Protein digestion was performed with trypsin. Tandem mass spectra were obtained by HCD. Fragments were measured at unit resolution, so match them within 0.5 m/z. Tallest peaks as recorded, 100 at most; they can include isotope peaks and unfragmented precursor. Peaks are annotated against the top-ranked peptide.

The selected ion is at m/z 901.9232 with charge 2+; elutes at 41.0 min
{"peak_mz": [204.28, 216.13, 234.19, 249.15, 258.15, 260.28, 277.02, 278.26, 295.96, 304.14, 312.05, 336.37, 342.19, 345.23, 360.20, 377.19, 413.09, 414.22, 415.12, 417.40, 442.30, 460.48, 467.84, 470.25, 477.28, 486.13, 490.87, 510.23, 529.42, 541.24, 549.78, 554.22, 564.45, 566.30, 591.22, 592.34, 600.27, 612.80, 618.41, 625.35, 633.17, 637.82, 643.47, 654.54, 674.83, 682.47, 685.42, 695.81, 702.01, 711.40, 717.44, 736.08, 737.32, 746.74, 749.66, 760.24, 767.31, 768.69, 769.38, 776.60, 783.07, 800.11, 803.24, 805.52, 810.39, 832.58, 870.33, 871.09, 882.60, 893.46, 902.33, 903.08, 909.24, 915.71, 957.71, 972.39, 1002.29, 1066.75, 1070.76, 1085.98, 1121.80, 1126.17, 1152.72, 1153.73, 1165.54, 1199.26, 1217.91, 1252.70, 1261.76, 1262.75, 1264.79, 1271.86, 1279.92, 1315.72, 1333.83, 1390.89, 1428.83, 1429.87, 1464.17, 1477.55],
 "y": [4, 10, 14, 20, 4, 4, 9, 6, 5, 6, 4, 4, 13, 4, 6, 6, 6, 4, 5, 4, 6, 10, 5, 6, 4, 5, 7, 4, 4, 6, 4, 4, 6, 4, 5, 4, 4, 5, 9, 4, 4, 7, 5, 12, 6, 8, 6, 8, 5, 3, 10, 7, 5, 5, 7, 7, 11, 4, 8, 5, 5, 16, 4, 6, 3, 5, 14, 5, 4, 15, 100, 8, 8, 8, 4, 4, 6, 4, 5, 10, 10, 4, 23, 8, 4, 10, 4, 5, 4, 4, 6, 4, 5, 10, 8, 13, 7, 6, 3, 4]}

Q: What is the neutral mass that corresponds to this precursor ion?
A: The neutral mass is 1801.832 Da, from (m/z − 1.00728) × 2.

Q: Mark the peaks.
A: 234.19 y2, 460.48 y4, 618.41 y6, 717.44 y7, 832.58 y8, 1262.75 y12, 1333.83 y13, 1390.89 y14, 695.81 y14^2, 800.11 y16^2, 342.19 b3, 413.09 b4, 470.25 b5, 541.24 b6, 654.54 b7, 767.31 b8, 345.23 y3-H2O, 600.27 y6-H2O, 1315.72 y13-H2O or a14

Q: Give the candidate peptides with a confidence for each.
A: M[Oxidation]GHAGAIIM[Oxidation]GDVGTPESK
Match probability: 0.99
Other possibilities: none in contention

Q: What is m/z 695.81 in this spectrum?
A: m/z 695.81 = y14^2; the last 14 residues (GAIIMGDVGTPESK), charge 2+.

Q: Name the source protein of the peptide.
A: Succinate--CoA ligase [ADP-forming] subunit alpha (sucD, Q9RUY2), residues 256 to 273.

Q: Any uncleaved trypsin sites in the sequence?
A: No.